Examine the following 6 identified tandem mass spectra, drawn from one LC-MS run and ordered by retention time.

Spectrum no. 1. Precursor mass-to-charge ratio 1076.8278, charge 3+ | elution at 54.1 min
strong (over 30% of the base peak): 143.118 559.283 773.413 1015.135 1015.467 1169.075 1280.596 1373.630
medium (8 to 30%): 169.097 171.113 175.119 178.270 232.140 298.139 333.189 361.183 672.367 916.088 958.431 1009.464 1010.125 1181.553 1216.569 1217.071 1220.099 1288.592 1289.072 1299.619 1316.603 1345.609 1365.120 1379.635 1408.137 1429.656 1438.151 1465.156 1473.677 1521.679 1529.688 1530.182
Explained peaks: y1 = 175.12; y2 = 232.14; y3 = 361.18; y18++ = 1009.46; y22++ = 1216.57; y24++ = 1280.60; y26++ = 1373.63; y27++ = 1438.15; y28++ = 1473.68; y29+++ = 1015.14; y26-NH3++ = 1365.12; y28-NH3++ = 1465.16; internal PAE = 298.14; y29+++ isotope = 1015.47; y22++ isotope = 1217.07
Shortlist:
* GGAPAEGEGAAETLPEASRAVENGC[+57.0215]C[+57.0215]TPKEGR, probability 0.90
Formula: C129H210N42O51S2
Theoretical neutral mass: 3227.4572 Da
Protein's organism: Homo sapiens

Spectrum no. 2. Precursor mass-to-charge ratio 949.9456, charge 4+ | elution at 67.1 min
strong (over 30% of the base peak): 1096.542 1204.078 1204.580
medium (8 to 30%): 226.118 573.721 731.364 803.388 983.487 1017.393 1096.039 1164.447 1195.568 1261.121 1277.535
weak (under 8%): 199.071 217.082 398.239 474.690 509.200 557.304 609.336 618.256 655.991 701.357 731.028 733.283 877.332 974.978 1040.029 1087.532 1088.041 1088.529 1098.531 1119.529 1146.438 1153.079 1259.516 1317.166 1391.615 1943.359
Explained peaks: y6 = 557.30; y8 = 701.36; y21++ = 1098.53; y23++ = 1204.08; y25++ = 1317.17; b6 = 618.26; b7 = 733.28; b9 = 877.33; b12 = 1164.45; b13 = 1277.54; y23-NH3++ = 1195.57; b11-H2O = 1017.39; b12-H2O = 1146.44; b13-H2O = 1259.52; internal PAG = 226.12; y23++ isotope = 1204.58
Shortlist:
* SPSM[+15.9949]AQDSGASELLPNGDLEKRSEPQPEEGSPAGGQK, probability 0.90
Formula: C155H250N46O63S
Theoretical neutral mass: 3795.7494 Da
Protein's organism: Homo sapiens

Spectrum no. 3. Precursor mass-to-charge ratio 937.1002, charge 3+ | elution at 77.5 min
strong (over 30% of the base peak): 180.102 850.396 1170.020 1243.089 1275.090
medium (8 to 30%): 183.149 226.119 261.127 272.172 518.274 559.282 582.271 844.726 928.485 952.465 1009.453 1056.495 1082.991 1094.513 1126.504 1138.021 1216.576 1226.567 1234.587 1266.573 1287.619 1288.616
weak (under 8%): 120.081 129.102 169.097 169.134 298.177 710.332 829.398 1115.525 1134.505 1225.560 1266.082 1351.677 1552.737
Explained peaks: y4 = 582.27; y5 = 710.33; y7 = 952.47; y8 = 1115.53; y9 = 1216.58; y10 = 1287.62; y12 = 1552.74; y13++ = 850.40; y16++ = 1009.45; y17++ = 1082.99; y18++ = 1126.50; y19++ = 1170.02; y20++ = 1226.57; y21++ = 1275.09; b2 = 261.13; y4-CH4SO = 518.27; y11-CH4SO = 1351.68; y19-CH4SO++ = 1138.02; y21-CH4SO++ = 1243.09; y21-H2O++ = 1266.08; y21-NH3++ = 1266.57; internal QP = 226.12; internal PLS = 298.18; Imm-F = 120.08; y10 isotope = 1288.62
Shortlist:
* LM[+15.9949]PLSSFC[+57.0215]SAFHQATYNKQPM[+15.9949]YR, probability 0.99
Formula: C124H185N33O36S3
Theoretical neutral mass: 2808.2822 Da
Protein's organism: Homo sapiens

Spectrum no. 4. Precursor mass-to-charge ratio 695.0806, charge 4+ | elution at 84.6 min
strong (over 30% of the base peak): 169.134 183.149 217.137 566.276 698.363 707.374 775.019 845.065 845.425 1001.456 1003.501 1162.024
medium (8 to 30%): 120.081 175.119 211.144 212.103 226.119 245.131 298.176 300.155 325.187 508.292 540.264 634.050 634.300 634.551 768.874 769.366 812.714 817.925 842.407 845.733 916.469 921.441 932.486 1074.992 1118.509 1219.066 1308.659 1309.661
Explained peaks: y1 = 175.12; y4 = 566.28; y12++ = 768.87; y13++ = 842.41; y15++ = 921.44; y16++ = 1001.46; y17++ = 1074.99; y18++ = 1118.51; y19++ = 1162.02; y19+++ = 775.02; y20+++ = 812.71; y21+++ = 845.07; y21++++ = 634.05; b2 = 245.13; a2 = 217.14; internal PLS = 298.18; Imm-F = 120.08; y21++++ isotope = 634.30; y21++++ 2nd isotope = 634.55
Shortlist:
* LMPLSSFC[+57.0215]SAFHQATYNKQPMYR, probability 0.99
Formula: C124H185N33O34S3
Theoretical neutral mass: 2776.2924 Da
Protein's organism: Homo sapiens

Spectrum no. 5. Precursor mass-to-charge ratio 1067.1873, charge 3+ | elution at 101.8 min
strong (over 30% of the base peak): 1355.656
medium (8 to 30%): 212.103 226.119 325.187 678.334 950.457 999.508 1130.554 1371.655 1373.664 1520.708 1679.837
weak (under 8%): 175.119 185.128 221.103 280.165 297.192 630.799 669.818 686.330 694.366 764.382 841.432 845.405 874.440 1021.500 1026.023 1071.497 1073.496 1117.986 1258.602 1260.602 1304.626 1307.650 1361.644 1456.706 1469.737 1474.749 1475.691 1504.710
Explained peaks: y1 = 175.12; y5 = 694.37; y6 = 841.43; y8 = 999.51; y9 = 1130.55; y10 = 1258.60; y11 = 1355.66; y11++ = 678.33; y14 = 1679.84; b2 = 185.13; b12 = 1260.60; b12++ = 630.80; b13 = 1373.66; b14 = 1520.71; y11-NH3++ = 669.82; b14-CH4SO = 1456.71; b27-NH3++ = 1504.71; internal PN = 212.10; internal PQ = 226.12; internal PNI = 325.19
Shortlist:
* IAATM[+15.9949]ENAQKGEIM[+15.9949]PNIPQMSAFWYAVR, probability 0.90
Formula: C141H219N37O42S3
Theoretical neutral mass: 3198.5300 Da
Protein's organism: Escherichia coli

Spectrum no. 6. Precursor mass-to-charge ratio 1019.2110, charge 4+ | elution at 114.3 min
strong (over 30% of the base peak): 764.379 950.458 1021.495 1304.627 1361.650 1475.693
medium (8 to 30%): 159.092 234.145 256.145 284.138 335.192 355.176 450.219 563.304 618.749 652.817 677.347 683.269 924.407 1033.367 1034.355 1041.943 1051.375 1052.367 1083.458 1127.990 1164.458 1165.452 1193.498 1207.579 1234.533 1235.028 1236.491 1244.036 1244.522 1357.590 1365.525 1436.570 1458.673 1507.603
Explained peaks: y2 = 234.15; y3 = 335.19; y4 = 450.22; y5 = 563.30; y6 = 677.35; y7 = 764.38; y8 = 950.46; y9 = 1021.50; y10 = 1207.58; y11 = 1304.63; y11++ = 652.82; y12 = 1361.65; y13 = 1475.69; b9 = 1051.38; b10 = 1164.46; y13-NH3 = 1458.67; b9-H2O = 1033.37; b9-NH3 = 1034.36; b20-NH3++ = 1083.46; b23-H2O++ = 1234.53; b23-NH3++ = 1235.03; internal PW-CO = 256.15; internal PW = 284.14; internal PWA = 355.18
Shortlist:
* HM[+15.9949]NADTDYSIAEAAFNKGETAMTINGPWAWSNIDTSK, probability 0.90
Formula: C176H261N47O61S2
Theoretical neutral mass: 4072.8207 Da
Protein's organism: Escherichia coli

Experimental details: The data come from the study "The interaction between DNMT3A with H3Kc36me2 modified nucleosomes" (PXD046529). The sample analysed here came from Homo sapiens. Recorded for this sample: material: recombinant DNMT3A1 (1-427) in complex with H3Kc36me2 nucleosomes; treatment: EDC/sulfo-NHS cross-linking; extract: gel bands above DNMT3A1 1-427, tryptic digest. The protease here was trypsin. Instrument | Orbitrap Fusion Lumos.